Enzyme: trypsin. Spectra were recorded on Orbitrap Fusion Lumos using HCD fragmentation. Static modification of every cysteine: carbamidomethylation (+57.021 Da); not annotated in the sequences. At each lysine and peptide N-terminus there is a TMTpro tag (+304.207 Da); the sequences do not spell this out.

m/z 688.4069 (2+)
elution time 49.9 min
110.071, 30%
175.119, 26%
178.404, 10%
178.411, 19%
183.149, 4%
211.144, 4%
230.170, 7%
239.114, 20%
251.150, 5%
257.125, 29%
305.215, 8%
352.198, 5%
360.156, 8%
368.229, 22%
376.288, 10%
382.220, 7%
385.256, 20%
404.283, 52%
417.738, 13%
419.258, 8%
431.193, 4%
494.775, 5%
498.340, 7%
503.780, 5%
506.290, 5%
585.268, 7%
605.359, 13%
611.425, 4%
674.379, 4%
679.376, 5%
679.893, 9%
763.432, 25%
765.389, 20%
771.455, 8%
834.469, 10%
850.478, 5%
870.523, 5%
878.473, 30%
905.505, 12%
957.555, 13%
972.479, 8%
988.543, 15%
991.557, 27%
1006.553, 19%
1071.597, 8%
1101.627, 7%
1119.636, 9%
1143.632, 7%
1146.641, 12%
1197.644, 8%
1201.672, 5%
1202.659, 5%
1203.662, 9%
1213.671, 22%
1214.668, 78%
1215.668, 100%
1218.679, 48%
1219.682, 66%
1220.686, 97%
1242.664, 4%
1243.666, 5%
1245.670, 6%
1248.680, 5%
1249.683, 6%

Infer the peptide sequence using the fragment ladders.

The precursor is at m/z 688.4069, its charge is 2+, and its neutral mass is 1374.799 Da.

y series, read from the C-terminus, beginning at water plus a proton (19.018):
y1 175.119: +156.101 = R
y3 385.256: +210.137 = perhaps L/I + P (order unknown)
y4 498.340: +113.084 = L/I
y5 611.425: +113.085 = L/I
y6 771.455: +160.030 = C(+57.02)
y7 870.523: +99.068 = V
y8 957.555: +87.032 = S
Delta (MH+ - last y): 418.25 = N with the terminal +304.21

b ladder (N-terminus first), start = proton (1.007):
b1 419.258: +418.251 = N with the terminal +304.21
b2 506.290: +87.032 = S
b3 605.359: +99.069 = V
b4 765.389: +160.030 = C(+57.02)
b5 878.473: +113.084 = L/I
b6 991.557: +113.084 = L/I
Mass difference, last b ion to MH+ minus H2O: 366.24 = residues not identified by this step

From these steps alone: NSVCLL<210.137>R. Any L could be I.

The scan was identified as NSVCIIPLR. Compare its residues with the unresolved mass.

PL accounts for the 210.137 gap (calc. 210.137).
Calculated mass 1374.798 Da; observed 1374.799 Da.

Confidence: 99%
Peak annotations: y1 175.119; y3 385.256; y4 498.340; y5 611.425; y6 771.455; y7 870.523; y8 957.555; b1 419.258; b2 506.290; b3 605.359; b4 765.389; b5 878.473; b6 991.557; y3-NH3 368.229; a5 850.478; precursor-NH3^2+ 679.893; intact tag 305.215